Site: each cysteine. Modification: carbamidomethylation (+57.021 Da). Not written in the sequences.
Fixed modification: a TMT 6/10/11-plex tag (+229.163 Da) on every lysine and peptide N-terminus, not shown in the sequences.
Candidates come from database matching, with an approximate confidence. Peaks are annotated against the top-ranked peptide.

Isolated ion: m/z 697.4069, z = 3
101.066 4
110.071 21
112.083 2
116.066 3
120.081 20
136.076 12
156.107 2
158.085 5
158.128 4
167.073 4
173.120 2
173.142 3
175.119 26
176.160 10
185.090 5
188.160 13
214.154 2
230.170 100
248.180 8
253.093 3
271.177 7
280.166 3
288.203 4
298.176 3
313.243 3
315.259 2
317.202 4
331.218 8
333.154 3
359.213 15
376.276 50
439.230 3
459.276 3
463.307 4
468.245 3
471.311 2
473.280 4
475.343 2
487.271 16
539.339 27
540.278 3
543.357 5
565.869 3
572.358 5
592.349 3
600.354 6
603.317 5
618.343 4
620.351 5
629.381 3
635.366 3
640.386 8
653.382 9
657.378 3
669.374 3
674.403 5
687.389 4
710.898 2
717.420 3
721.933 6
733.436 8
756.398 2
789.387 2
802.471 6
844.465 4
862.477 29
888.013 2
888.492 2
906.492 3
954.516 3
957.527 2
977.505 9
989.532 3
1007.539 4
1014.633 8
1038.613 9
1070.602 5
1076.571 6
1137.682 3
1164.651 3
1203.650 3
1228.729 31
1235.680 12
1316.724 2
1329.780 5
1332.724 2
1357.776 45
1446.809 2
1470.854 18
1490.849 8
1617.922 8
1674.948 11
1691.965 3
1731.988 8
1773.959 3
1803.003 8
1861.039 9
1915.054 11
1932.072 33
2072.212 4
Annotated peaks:
y1 +R: 175.12
y2 +L: 288.20
y4 +GQ: 473.28
y5 +F: 620.35
y6 +I: 733.44
y7 +E: 862.48
y8 +D: 977.51
y9 +V: 1076.57
y10++ +K: 717.42
y11 +G: 1490.85
y12++ +I: 802.47
y13 +Q: 1731.99
b1 +E: 359.21
b2 +Q: 487.27
b3 +I: 600.35
b4 +G: 657.38
b5 +K: 1014.63
b7 +VD: 1228.73
b8 +E: 1357.78
b9 +I: 1470.85
b10 +F: 1617.92
b11 +G: 1674.95
b12 +Q: 1803.00
y2-NH3: 271.18
y7-H2O: 844.47
a1: 331.22
a2: 459.28
a3: 572.36
a4: 629.38
a8: 1329.78
int(FGQ): 333.15
imm(F): 120.08
whole tag: 230.17
Peptide matches:
* EQIGKVDEIFGQLR (near certain, 99%)
Molecular formula: C88[13C]8H158N22[15N]2O27
Calculated monoisotopic mass: 2089.1937 Da
Bonds covered: 13 of 13
Protein: H/ACA ribonucleoprotein complex subunit 1 (GAR1, Q9NY12)
Organism: Homo sapiens
Precursor neutral mass: 2089.199 Da
Stretches of unproven order: none

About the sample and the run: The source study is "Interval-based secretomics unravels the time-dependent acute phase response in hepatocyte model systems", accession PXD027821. Organism: Homo sapiens. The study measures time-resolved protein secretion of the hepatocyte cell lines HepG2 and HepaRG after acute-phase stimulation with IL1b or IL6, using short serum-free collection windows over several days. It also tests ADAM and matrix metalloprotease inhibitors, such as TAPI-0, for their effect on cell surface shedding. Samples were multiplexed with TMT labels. Experimental condition: material: secretome (cell culture supernatant). Enzyme: trypsin. The mass spectrometer was Q Exactive.